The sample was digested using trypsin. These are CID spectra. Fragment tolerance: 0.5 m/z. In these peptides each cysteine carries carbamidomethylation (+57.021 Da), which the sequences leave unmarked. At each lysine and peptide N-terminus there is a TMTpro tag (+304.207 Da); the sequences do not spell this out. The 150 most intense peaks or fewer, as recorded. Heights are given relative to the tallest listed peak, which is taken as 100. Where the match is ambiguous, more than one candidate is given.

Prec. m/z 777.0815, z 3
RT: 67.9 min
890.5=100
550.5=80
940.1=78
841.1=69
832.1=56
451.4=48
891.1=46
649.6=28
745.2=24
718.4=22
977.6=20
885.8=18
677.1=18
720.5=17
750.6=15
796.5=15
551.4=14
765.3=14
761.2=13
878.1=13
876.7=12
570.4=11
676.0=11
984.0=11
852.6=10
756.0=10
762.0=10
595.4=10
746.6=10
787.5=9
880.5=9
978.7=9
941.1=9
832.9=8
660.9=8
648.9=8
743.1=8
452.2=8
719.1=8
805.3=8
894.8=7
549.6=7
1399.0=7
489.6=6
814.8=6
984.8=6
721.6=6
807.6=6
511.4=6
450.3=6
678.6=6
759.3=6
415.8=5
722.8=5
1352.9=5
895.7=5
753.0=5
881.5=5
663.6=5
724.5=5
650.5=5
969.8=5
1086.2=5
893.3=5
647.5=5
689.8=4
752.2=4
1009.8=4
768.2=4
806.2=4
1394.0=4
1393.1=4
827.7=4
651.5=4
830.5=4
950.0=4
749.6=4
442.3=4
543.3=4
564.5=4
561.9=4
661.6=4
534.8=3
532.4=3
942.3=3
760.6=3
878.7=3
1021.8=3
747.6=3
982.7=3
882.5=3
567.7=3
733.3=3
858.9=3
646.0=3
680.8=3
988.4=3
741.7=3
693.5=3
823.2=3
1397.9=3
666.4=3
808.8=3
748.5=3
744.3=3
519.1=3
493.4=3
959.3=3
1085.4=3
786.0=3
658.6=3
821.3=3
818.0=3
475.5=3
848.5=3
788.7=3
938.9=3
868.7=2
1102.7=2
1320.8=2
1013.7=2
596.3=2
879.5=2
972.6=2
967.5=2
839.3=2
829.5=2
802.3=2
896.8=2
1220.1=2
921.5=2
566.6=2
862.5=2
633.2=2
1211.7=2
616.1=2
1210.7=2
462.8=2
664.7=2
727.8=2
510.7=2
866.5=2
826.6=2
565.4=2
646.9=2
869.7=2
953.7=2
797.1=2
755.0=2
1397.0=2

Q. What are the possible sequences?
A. HQPYFPDMDSSAVVK 0.99

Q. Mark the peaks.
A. 442.3 b(1), 451.4 y(1), 550.5 y(2), 551.4 y(2) isotope, 570.4 b(2), 595.4 b(7)^2+, 649.6 y(3), 660.9 b(8)^2+, 677.1 y(10)^2+, 718.4 b(9)^2+, 720.5 y(4), 721.6 y(4) isotope, 750.6 y(11)^2+, 796.5 b(11)-H2O^2+, 807.6 y(5), 808.8 y(5) isotope, 830.5 b(4), 832.1 y(12)^2+, 841.1 b(12)^2+, 876.7 y(6)-H2O, 880.5 y(13)^2+, 890.5 b(13)^2+, 940.1 b(14)^2+, 977.6 b(5), 978.7 b(5) isotope

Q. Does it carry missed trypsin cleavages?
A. None.